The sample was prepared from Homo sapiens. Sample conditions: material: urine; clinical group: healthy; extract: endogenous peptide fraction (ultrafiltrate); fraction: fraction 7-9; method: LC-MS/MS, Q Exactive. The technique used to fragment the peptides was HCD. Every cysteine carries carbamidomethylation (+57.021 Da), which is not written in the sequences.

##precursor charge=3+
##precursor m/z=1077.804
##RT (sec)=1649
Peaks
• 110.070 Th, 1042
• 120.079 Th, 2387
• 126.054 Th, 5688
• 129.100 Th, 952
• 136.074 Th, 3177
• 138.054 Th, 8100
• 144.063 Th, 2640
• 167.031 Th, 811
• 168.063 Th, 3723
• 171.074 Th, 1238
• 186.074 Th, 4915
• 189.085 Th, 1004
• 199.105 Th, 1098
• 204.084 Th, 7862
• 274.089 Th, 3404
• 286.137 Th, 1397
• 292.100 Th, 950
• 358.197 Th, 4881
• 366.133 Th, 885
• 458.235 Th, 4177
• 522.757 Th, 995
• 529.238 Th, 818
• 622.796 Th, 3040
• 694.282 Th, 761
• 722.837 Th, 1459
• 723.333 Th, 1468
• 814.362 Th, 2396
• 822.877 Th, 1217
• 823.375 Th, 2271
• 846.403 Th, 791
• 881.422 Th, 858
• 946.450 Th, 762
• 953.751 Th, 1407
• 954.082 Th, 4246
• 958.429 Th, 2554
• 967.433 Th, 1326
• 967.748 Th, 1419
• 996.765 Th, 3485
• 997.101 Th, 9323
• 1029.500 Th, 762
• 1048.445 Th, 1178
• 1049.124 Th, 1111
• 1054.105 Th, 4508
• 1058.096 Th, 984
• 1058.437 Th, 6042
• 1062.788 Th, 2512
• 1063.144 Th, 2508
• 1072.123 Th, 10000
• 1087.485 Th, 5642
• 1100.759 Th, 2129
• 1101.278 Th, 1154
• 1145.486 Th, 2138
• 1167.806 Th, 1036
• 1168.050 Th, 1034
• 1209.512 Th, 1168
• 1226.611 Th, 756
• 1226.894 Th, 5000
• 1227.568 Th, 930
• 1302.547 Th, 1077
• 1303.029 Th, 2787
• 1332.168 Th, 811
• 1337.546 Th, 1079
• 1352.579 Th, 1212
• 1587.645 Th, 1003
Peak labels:
358.197: y6 2+
458.235: y8 2+ +AE
522.757: y9 2+ +E
622.796: y11 2+ +AE
722.837: y13 2+ +AE
822.877: y15 2+ +AE
958.429: y18 2+ +AAE
1087.485: y20 2+ +EE
1209.512: y22 2+ +ED
1302.547: y24 2+ +GE
996.765: y27 3+ +ERV
529.238: b5
814.362: b8 +VGE
1058.437: b10 +ED
694.282: b13 2+ +EEA
1587.645: b15 +AE
1226.611: y11-H2O
1227.568: y11-NH3
1072.123: parent-NH3 3+
286.137: VGE internal
723.333: y13 2+ isotope
823.375: y15 2+ isotope
997.101: y27 3+ isotope
Candidate: GGEERVGEEDEEAAEAEAEAEEAERARQNA [fairly confident]
Mods: none; Molecular formula: C126H199N41O59; Bonds covered: 13 of 29; Protein: Neurosecretory protein VGF (VGF, O15240); Measured neutral mass: 3230.390 Da